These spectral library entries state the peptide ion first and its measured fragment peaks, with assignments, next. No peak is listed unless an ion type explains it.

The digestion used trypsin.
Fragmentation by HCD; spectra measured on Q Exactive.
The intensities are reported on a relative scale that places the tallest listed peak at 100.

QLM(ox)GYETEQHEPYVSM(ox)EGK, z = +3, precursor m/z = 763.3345
110.071 60 imm. H
129.102 20 y1-H2O
136.076 19 imm. Y
147.113 9 y1
186.124 9 y2-H2O
204.134 46 y2
205.064 14 int M(ox)G
214.155 53 a2
224.139 21 b2-H2O
225.123 9 b2-NH3
242.150 17 b2
249.098 12 int HE-H2O
267.107 15 int HE
315.165 14 y3-H2O
333.176 10 y3
372.157 70 b3-NH3
429.179 39 b4-NH3
480.211 9 y4
503.245 25 y5-CH4SO
567.242 38 y5
594.258 13 int PYVSM(ox)
596.764 9 y10++
602.314 8 y6-CH4SO
608.259 16 b10-H2O++
666.312 13 y6
672.778 24 b11-H2O++
757.328 9 precursor-H2O+++
775.839 16 y13++
808.364 8 y14-CH4SO++
829.371 9 y7
831.356 10 y14-H2O++
840.363 10 y14++
862.429 67 y8-CH4SO
918.406 16 y16-CH4SO++
926.428 100 y8
950.399 28 y16++
991.469 10 y9-CH4SO
991.927 13 y17-CH4SO++
992.426 20 y17-CH4SO++ isotope
1023.919 9 y17++
1037.454 8 y9-H2O
1055.472 18 y9
1078.451 20 b9-H2O
1128.530 10 y10-CH4SO
1192.523 13 y10
Assignment confidence: 99%

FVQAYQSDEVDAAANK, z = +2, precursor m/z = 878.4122
120.081 70 imm. F
129.102 17 y1-H2O
130.086 5 y1-NH3
136.075 33 imm. Y
147.112 11 y1
172.108 20 int QA-CO
200.102 38 int QA
219.149 100 a2
228.134 16 int VQ
235.107 6 int AY
244.128 7 y2-NH3
247.144 49 b2
258.107 6 int DAA
261.155 32 y2
292.128 17 int YQ
299.171 13 int VQA
329.144 5 int DAAA
332.107 5 int SDE
332.192 37 y3
363.165 31 int QAY
375.202 95 b3
403.229 36 y4
418.245 7 a4
446.239 51 b4
474.266 47 y5
510.240 6 y10++
565.262 6 y11-H2O++
581.311 9 a5
589.294 46 y6
609.301 11 b5
746.336 24 y14-H2O++
817.406 20 y8
932.431 25 y9
1019.462 73 y10
1129.512 11 y11-H2O
1130.495 30 y11-NH3
1147.519 33 y11
1310.585 51 y12
1364.590 5 y13-NH3
1381.619 36 y13
1492.657 10 y14-NH3
Assignment confidence: 99%

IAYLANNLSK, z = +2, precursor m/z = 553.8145
129.102 21 y1-H2O
136.075 100 imm. Y
147.113 14 y1
157.133 78 a2
185.128 42 b2
300.129 9 int ANN
348.191 17 b3
413.215 7 int LANN
575.312 12 y5
646.351 44 b6
759.438 23 y7
922.502 22 y8
993.526 12 y9
Assignment confidence: 99%